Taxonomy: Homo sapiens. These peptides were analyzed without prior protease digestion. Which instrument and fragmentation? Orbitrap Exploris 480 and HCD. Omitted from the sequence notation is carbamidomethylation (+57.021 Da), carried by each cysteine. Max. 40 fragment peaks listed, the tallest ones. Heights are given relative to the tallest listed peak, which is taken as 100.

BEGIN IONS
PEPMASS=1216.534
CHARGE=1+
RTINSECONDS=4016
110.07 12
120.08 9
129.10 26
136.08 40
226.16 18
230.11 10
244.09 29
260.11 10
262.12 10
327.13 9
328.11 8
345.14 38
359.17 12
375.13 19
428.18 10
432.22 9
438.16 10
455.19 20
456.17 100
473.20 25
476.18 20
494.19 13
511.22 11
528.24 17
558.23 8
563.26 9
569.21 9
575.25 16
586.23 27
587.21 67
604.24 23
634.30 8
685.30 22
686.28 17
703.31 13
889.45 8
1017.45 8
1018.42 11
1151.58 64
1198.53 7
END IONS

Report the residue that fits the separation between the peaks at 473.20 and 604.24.
The peaks are 131.04 apart, matching methionine (M) with residue mass 131.04.

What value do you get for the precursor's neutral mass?
1215.527 Da, which is the difference m/z − 1.00728 multiplied by 1.

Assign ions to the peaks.
b2 at 230.11, b3 at 345.14, b4 at 473.20, b5 at 604.24, b6 at 703.31, b5-H2O at 586.23, b5-NH3 at 587.21, b6-H2O at 685.30, b6-NH3 at 686.28, b9-H2O at 1017.45, b9-NH3 at 1018.42, parent-H2O at 1198.53, internal-QMV at 359.17, internal-DQM at 375.13, internal-VFNA at 432.22, internal-TDQM at 476.18, imm F at 120.08, imm Y at 136.08

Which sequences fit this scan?
QTDQMVFNAY (firm)

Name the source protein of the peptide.
Charged multivesicular body protein 7 (CHMP7, Q8WUX9), residues 316 to 325.

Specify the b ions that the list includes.
b2, b3, b4, b5 and b6.